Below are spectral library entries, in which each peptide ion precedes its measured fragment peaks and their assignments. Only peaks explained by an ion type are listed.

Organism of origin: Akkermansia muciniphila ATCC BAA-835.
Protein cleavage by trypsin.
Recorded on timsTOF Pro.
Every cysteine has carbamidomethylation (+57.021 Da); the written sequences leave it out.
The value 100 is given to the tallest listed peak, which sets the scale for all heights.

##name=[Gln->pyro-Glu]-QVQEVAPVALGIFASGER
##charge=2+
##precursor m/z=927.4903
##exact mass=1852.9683
1. 211.109 2 <b(2)>
2. 240.095 4 <internal QE-H2O>
3. 258.110 10 <internal QE>
4. 304.162 2 <y(2)>
5. 339.167 15 <b(3)>
6. 361.183 2 <y(3)>
7. 381.251 4 <internal PVAL>
8. 428.213 2 <internal QEVA>
9. 440.213 2 <a(4)>
10. 448.215 5 <y(4)>
11. 451.183 4 <b(4)-NH3>
12. 468.207 88 <b(4)>
13. 519.252 9 <y(5)>
14. 539.278 22 <a(5)>
15. 549.258 5 <b(5)-H2O>
16. 567.275 100 <b(5)>
17. 620.293 2 <b(6)-H2O>
18. 621.286 2 <b(6)-NH3>
19. 638.309 37 <b(6)>
20. 644.351 15 <y(13)²⁺>
21. 666.320 13 <y(6)>
22. 693.888 3 <y(14)²⁺>
23. 735.363 2 <b(7)>
24. 779.404 9 <y(7)>
25. 813.440 3 <y(16)-H2O²⁺>
26. 834.424 4 <b(8)>
27. 836.423 16 <y(8)>
28. 905.471 2 <b(9)>
29. 949.498 3 <y(9)>
30. 1020.538 12 <y(10)>
31. 1216.667 47 <y(12)>
32. 1287.700 6 <y(13)>
Chance of being right: 0.99